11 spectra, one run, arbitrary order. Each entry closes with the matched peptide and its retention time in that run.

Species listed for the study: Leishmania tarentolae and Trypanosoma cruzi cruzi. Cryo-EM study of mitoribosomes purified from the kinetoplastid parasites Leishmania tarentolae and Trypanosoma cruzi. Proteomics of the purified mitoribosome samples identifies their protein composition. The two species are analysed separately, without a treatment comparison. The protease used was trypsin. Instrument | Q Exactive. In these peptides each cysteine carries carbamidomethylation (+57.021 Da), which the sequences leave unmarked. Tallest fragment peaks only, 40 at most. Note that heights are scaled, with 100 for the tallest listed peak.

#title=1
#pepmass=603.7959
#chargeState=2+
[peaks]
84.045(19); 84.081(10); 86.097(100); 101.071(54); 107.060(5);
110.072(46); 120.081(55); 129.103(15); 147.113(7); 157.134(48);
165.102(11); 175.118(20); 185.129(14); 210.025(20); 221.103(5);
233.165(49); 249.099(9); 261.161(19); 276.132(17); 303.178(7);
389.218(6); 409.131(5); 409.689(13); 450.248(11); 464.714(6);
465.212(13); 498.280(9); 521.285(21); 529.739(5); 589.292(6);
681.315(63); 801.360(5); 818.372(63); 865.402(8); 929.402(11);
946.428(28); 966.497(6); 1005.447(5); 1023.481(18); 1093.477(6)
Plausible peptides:
- IFQHCAFQR: 0.99
Fragment annotation:
immonium Q-NH3 84.045
immonium L/I 86.097
immonium Q 101.071
immonium H 110.072
immonium F 120.081
y1 175.118
a2 233.165
b2 261.161
int. FQ 276.132
y2 303.178
b3 389.218
y6 2+ 409.689
y3 450.248
y7-NH3 2+ 465.212
y4 521.285
y5 681.315
y6-NH3 801.360
y6 818.372
y7-NH3 929.402
y7 946.428
RT: 57.5 min

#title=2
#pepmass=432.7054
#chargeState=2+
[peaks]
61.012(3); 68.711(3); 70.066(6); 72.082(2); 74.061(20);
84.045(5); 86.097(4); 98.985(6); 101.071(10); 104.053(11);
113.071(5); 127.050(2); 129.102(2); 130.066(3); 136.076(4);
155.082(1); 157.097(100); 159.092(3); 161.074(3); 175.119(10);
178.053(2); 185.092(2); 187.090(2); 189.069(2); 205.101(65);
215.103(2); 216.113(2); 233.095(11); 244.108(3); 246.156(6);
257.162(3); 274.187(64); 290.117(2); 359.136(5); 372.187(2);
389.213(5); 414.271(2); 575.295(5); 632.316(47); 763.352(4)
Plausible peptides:
- TMGWDVR: 0.99
Fragment annotation:
immonium V 72.082
a1 74.061
immonium M 104.053
immonium W 159.092
int. MG-CO 161.074
y1 175.119
int. MG 189.069
a2 205.101
int. DV 215.103
int. GW-CO 216.113
b2 233.095
int. GW 244.108
y2-NH3 257.162
y2 274.187
b3 290.117
int. GWD 359.136
y3-NH3 372.187
y3 389.213
y4 575.295
y5 632.316
y6 763.352
RT: 75.7 min

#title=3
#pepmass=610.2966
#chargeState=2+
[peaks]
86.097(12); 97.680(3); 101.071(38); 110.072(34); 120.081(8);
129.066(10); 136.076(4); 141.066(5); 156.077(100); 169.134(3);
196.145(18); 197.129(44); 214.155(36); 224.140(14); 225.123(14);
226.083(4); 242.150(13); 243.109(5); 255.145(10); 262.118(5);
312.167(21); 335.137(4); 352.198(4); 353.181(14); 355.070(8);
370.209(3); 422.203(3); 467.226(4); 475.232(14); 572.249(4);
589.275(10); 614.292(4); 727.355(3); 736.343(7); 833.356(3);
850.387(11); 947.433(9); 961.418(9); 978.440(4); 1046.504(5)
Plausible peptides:
- QLQNFNYGVH: 0.99
Fragment annotation:
immonium L/I 86.097
a1 101.071
immonium H 110.072
immonium F 120.081
immonium Y 136.076
y1 156.077
a2 214.155
b2-H2O 224.140
b2-NH3 225.123
b2 242.150
int. QN 243.109
y2 255.145
int. NF 262.118
y3 312.167
int. NYG 335.137
b3-H2O 352.198
b3-NH3 353.181
b3 370.209
b4-NH3 467.226
y4 475.232
y5-NH3 572.249
y5 589.275
b5-NH3 614.292
b6-H2O 727.355
y6 736.343
y7-NH3 833.356
y7 850.387
b8-H2O 947.433
y8-NH3 961.418
y8 978.440
b9-H2O 1046.504
RT: 79.6 min

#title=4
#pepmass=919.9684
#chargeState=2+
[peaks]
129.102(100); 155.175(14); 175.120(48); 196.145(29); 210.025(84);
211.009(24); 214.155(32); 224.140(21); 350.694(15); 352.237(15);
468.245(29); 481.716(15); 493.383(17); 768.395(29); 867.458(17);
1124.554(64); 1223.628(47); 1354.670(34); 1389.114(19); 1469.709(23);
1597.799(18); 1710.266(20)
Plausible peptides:
- QLKDMVEQVSTLYER: 0.99
Fragment annotation:
y1 175.120
a2 214.155
b2-H2O 224.140
b3-H2O 352.237
b4-NH3 468.245
y6 768.395
y7 867.458
y9 1124.554
y10 1223.628
y11 1354.670
y12 1469.709
y13 1597.799
RT: 125.3 min

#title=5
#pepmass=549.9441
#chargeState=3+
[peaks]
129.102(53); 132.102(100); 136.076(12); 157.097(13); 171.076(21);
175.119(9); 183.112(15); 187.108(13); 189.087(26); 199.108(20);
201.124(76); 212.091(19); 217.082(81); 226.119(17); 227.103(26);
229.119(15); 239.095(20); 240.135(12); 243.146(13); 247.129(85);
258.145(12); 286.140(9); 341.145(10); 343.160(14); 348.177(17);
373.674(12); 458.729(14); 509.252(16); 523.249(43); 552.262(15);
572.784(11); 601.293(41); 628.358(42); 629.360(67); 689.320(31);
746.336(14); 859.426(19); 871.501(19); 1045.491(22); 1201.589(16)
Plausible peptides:
- RYMTHGLGEVGVTDI: 0.99
Fragment annotation:
int. VG-CO 129.102
y1 132.102
immonium Y 136.076
int. VG 157.097
int. VT-H2O 183.112
int. TD-CO 189.087
int. VT 201.124
int. TD 217.082
y2-H2O 229.119
int. GVT-H2O 240.135
y2 247.129
int. GVT 258.145
int. GEV 286.140
int. GEVG 343.160
y3 348.177
b6 2+ 373.674
b8 2+ 458.729
b9 2+ 523.249
b4 552.262
b10 2+ 572.784
b11 2+ 601.293
b5 689.320
b6 746.336
b7 859.426
b9 1045.491
b11 1201.589
RT: 99.8 min

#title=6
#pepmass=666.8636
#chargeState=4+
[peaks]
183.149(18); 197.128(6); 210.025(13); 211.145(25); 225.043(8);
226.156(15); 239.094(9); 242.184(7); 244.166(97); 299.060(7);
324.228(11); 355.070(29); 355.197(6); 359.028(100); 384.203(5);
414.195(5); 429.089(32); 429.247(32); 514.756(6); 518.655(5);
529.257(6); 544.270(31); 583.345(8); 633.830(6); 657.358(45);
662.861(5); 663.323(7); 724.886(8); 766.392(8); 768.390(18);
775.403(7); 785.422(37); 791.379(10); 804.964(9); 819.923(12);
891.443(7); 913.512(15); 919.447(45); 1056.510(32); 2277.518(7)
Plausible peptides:
- VMRFEQQHPLLSTALKQLDGQPK: 0.99
Fragment annotation:
int. PL-CO 183.149
int. PL 211.145
y2-H2O 226.156
y2 244.166
int. PLL 324.228
y3-NH3 355.197
y7-H2O 2+ 384.203
y4 429.247
y5 544.270
int. PLLSTA 583.345
b10 2+ 633.830
y6 657.358
b5 663.323
b12-H2O 2+ 724.886
y7-NH3 768.390
b13-H2O 2+ 775.403
y7 785.422
b6 791.379
y15 2+ 804.964
b14 2+ 819.923
y8 913.512
b7 919.447
b8 1056.510
RT: 123.9 min

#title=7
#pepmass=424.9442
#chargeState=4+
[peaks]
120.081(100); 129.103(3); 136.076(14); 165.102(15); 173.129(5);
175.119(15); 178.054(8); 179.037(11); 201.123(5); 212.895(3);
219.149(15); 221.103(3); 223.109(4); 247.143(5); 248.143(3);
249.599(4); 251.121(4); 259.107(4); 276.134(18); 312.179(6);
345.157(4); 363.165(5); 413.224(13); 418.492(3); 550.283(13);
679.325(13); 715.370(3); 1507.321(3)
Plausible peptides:
- FQSYDMFVEHTHR: 0.99
Fragment annotation:
immonium F 120.081
immonium Y 136.076
y1 175.119
int. FV-CO 219.149
int. FV 247.143
a2 248.143
b2-NH3 259.107
b2 276.134
y2 312.179
b3-H2O 345.157
b3 363.165
y3 413.224
y4 550.283
y5 679.325
RT: 85.3 min

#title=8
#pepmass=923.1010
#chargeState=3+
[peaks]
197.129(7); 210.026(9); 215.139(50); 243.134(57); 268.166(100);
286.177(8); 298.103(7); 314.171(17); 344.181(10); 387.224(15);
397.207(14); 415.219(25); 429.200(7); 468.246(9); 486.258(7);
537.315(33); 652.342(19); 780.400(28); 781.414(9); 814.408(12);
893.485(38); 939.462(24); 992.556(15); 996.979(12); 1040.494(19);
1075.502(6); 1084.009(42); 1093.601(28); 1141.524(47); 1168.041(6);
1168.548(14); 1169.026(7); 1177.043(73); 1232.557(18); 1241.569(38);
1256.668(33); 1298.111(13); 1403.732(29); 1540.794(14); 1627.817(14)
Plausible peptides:
- ATLEADSSDSYSHFYTVLQDFSRK: 0.99
Fragment annotation:
int. TL-H2O 197.129
int. TL 215.139
int. LE 243.134
b3-H2O 268.166
b3 286.177
int. LEA 314.171
int. TLE 344.181
a4 387.224
b4-H2O 397.207
b4 415.219
int. LEAD 429.200
b5-H2O 468.246
b5 486.258
y4 537.315
y5 652.342
y6 780.400
y7 893.485
y15 2+ 939.462
y8 992.556
y16 2+ 996.979
y17 2+ 1040.494
y18-NH3 2+ 1075.502
y18 2+ 1084.009
y9 1093.601
y19 2+ 1141.524
y20-H2O 2+ 1168.041
y20-H2O 2+ isotope 1168.548
y20 2+ 1177.043
y21-H2O 2+ 1232.557
y21 2+ 1241.569
y10 1256.668
y22 2+ 1298.111
y11 1403.732
y12 1540.794
y13 1627.817
RT: 132.5 min

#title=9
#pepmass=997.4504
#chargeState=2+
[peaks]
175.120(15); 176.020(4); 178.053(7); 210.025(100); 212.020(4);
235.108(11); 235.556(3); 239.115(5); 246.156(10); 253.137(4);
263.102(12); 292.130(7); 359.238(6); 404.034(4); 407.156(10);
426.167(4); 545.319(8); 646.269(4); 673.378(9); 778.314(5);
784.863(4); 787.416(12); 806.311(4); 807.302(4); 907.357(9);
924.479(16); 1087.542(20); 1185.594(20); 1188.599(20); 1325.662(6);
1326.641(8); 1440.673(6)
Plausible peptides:
- DFYQDHTYHNQWIAR: 0.99
Fragment annotation:
y1 175.120
a2 235.108
int. HT 239.115
y2 246.156
b2 263.102
int. YQ 292.130
y3 359.238
int. YQD 407.156
b3 426.167
y4 545.319
y5 673.378
a6 778.314
y12 2+ 784.863
y6 787.416
b6 806.311
b7 907.357
y7 924.479
y8 1087.542
y9 1188.599
y10 1325.662
y11 1440.673
RT: 93.2 min

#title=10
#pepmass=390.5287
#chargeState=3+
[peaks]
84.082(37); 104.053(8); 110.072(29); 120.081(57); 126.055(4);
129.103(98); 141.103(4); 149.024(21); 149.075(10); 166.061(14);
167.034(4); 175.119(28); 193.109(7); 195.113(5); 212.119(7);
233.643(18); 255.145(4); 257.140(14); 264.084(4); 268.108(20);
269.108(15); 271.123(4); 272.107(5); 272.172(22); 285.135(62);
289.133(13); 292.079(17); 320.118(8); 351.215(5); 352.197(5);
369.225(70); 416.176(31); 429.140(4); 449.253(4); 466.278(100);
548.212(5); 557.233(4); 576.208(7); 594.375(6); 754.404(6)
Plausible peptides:
- FHMCKPPPR: 0.99
Fragment annotation:
immonium K-NH3 84.082
immonium M 104.053
immonium H 110.072
immonium F 120.081
y1 175.119
int. PP 195.113
y4 2+ 233.643
y2-NH3 255.145
a2 257.140
int. MC-CO 264.084
int. HM 269.108
y2 272.172
b2 285.135
int. CK 289.133
int. MC 292.079
y3-H2O 351.215
y3-NH3 352.197
y3 369.225
b3 416.176
int. HMC 429.140
y4-NH3 449.253
y4 466.278
a4 548.212
int. HMCK 557.233
b4 576.208
y5 594.375
y6 754.404
RT: 38.3 min

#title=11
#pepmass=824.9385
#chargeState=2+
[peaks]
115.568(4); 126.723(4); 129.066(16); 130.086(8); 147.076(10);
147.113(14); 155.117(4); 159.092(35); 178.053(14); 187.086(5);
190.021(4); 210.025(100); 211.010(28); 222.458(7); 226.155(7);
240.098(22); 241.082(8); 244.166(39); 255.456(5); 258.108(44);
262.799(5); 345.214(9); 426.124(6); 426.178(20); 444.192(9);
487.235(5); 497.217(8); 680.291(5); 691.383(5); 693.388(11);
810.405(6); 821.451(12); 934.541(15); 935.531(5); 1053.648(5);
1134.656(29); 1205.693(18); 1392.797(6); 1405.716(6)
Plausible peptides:
- EQWASLIQGKYTPK: 0.99
Fragment annotation:
y1-NH3 130.086
y1 147.113
immonium W 159.092
y2-H2O 226.155
b2-H2O 240.098
b2-NH3 241.082
y2 244.166
b2 258.108
y3 345.214
b3-H2O 426.178
b3 444.192
b4-H2O 497.217
y6 693.388
b7-H2O 810.405
y7 821.451
y8 934.541
y10 1134.656
y11 1205.693
b12 1405.716
RT: 104.8 min